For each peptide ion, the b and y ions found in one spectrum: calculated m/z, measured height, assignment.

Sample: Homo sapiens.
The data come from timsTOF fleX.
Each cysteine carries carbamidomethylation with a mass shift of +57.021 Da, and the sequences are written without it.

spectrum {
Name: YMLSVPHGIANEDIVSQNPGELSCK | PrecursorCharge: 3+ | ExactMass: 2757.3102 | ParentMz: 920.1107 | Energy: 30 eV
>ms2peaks
(560.2586,59) <y10++>
(693.3236,25) <y6>
(770.8768,100) <b14++>
(790.3763,38) <y7>
(904.4193,68) <y8>
(927.9564,68) <b17++>
(984.9778,47) <b18++>
(1034.4918,31) <y19++>
(1083.0182,46) <y20++>
(1119.5099,33) <y10>
(1183.0782,29) <b22++>
(1183.5929,9) <b11>
(1218.5784,18) <y11>
}

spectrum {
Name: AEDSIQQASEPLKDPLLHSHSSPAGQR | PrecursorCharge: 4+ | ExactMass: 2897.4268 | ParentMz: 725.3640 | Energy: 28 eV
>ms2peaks
(316.1139,78) <b3>
(403.1460,10) <b4>
(420.2096,100) <y8++>
(463.7256,89) <y9++>
(516.2300,37) <b5>
(528.2889,54) <y5>
(532.2550,66) <y10++>
(644.2886,63) <b6>
(693.8655,96) <y13++>
(702.3529,11) <y7>
(772.3472,15) <b7>
(815.4265,93) <y15++>
(839.4119,88) <y8>
(920.4948,64) <y17++>
(1028.5321,68) <y19++>
(1128.0800,32) <y21++>
}

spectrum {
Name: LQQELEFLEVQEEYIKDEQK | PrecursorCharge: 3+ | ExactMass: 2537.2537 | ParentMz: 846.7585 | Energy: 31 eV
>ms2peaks
(242.1499,84) <b2>
(370.2085,87) <b3>
(404.2140,48) <y3>
(499.2511,52) <b4>
(612.3351,37) <b5>
(647.3359,21) <y5>
(704.8514,49) <y11++>
(760.4199,21) <y6>
(888.4462,56) <b7>
(899.4489,44) <y14++>
(963.9702,52) <y15++>
(1020.5122,73) <y16++>
(1085.0336,100) <y17++>
(1149.0629,47) <y18++>
(1181.5685,16) <y9>
}

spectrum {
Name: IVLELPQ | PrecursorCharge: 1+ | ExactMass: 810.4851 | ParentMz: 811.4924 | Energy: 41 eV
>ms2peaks
(244.1292,19) <y2>
(326.2438,26) <b3>
(357.2133,14) <y3>
(455.2864,100) <b4>
(486.2558,27) <y4>
(568.3705,71) <b5>
(599.3399,22) <y5>
(665.4232,14) <b6>
}

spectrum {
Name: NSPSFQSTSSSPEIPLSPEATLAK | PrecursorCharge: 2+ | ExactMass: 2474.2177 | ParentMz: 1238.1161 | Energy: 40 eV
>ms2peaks
(386.1670,92) <b4>
(729.4141,48) <y7>
(1023.4378,65) <b10>
(1026.5830,100) <y10>
(1110.4698,63) <b11>
(1449.6492,23) <b14>
}

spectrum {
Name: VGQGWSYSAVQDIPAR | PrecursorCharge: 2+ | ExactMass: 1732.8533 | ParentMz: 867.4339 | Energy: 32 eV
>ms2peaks
(343.2088,100) <y3>
(456.2929,45) <y4>
(528.2565,30) <b5>
(571.3198,36) <y5>
(615.2885,10) <b6>
(699.3784,34) <y6>
(778.3519,26) <b7>
(798.4468,36) <y7>
(869.4839,32) <y8>
(936.4210,42) <b9>
(956.5160,18) <y9>
(1035.4894,39) <b10>
(1206.6113,40) <y11>
(1392.6907,24) <y12>
(1488.7118,26) <b14>
}

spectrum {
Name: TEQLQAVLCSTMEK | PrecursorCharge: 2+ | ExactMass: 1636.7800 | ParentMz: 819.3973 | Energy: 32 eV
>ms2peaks
(359.1561,21) <b3>
(407.1959,41) <y3>
(472.2402,35) <b4>
(508.2436,46) <y4>
(595.2756,45) <y5>
(600.2988,100) <b5>
(671.3359,40) <b6>
(755.3062,76) <y6>
(770.4043,65) <b7>
(868.3903,79) <y7>
(883.4883,21) <b8>
(967.4587,23) <y8>
(1038.4958,34) <y9>
(1043.5190,20) <b9>
(1130.5510,23) <b10>
(1166.5544,33) <y10>
(1279.6384,22) <y11>
}

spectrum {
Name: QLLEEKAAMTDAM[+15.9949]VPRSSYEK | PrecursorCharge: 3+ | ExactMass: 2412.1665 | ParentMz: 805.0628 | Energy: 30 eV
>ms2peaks
(484.2766,19) <b4>
(526.2507,100) <y4>
(613.2828,65) <y5>
(700.3297,87) <y12++>
(900.9346,54) <y16++>
(900.9528,36) <b16++>
(944.4688,96) <b17++>
}

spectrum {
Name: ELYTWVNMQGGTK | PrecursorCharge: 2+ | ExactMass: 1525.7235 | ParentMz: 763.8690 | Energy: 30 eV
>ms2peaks
(362.2034,53) <y4>
(406.1973,57) <b3>
(490.2620,54) <y5>
(507.2449,50) <b4>
(621.3025,47) <y6>
(693.3243,35) <b5>
(735.3454,16) <y7>
(792.3926,42) <b6>
(834.4138,68) <y8>
(906.4356,14) <b7>
(1020.4931,100) <y9>
(1037.4761,44) <b8>
(1121.5408,65) <y10>
(1284.6041,20) <y11>
}

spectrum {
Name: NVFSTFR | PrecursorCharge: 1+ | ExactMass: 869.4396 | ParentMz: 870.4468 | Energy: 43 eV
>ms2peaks
(322.1874,81) <y2>
(361.1870,70) <b3>
(423.2350,86) <y3>
(448.2191,30) <b4>
(657.3355,100) <y5>
(696.3351,90) <b6>
}

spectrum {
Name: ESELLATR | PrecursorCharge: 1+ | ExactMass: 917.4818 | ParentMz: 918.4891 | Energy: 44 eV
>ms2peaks
(347.2037,69) <y3>
(459.2086,100) <b4>
(572.2926,42) <b5>
(643.3297,24) <b6>
(789.4465,72) <y7>
}

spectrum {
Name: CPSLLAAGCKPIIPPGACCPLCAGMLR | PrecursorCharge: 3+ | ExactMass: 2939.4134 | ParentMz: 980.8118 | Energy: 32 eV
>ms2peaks
(459.2384,69) <y8++>
(634.8281,54) <b12++>
(713.3651,74) <b7>
(780.3511,100) <y14++>
(1058.5122,85) <b10>
(1114.5352,48) <y20++>
(1185.5723,52) <y22++>
(1381.7330,12) <b13>
}

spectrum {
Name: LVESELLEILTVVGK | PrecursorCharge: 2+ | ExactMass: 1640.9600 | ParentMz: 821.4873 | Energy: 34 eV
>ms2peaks
(303.2027,37) <y3>
(402.2711,64) <y4>
(429.2344,77) <b4>
(503.3188,74) <y5>
(558.2770,79) <b5>
(616.4028,55) <y6>
(671.3610,59) <b6>
(729.4869,97) <y7>
(784.4451,41) <b7>
(858.5295,40) <y8>
(913.4877,21) <b8>
(971.6136,100) <y9>
(1026.5718,68) <b9>
(1084.6976,24) <y10>
(1139.6558,87) <b10>
(1213.7402,56) <y11>
(1300.7722,34) <y12>
(1429.8148,30) <y13>
(1438.8403,43) <b13>
}